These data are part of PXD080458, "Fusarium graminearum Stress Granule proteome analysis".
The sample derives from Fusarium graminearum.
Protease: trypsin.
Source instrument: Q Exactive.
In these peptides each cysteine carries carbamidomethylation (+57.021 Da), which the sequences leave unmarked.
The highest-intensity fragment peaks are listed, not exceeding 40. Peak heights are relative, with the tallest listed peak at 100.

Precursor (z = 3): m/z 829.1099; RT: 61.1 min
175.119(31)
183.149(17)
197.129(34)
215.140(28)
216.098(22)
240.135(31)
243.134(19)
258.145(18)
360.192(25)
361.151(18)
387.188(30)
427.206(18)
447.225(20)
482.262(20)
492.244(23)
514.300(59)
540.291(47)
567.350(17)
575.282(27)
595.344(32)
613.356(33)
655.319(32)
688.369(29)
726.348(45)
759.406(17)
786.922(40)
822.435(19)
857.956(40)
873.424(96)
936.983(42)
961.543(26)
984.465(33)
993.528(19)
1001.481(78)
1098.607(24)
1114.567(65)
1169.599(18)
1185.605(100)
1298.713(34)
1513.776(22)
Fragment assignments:
175.12: y1 +R
427.21: y3 +HD
540.29: y4 +L
655.32: y5 +D
726.35: y6 +A
873.42: y7 +F
1001.48: y8 +Q
1114.57: y9 +L
1185.61: y10 +A
1513.78: y13 +SQI
936.98: y16++ +PVY
993.53: y17++ +L
258.15: b2 +EK
387.19: b3 +E
613.36: b5 +LL
984.47: y8-NH3
492.24: y8-H2O++
240.14: b2-H2O
482.26: b4-H2O
595.34: b5-H2O
197.13: PV internal
215.14: EL-CO internal
216.10: SQ internal
243.13: EL internal
360.19: PVY internal
447.23: PVYS internal
575.28: PVYSQ internal
688.37: PVYSQI internal
Proposed sequence: EKELLPVYSQIALQFADLHDR
Match confidence: 99%
Precursor error: +2.7 ppm
Intensity explained: 76%
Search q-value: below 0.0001
Neutral mass: 2484.308 Da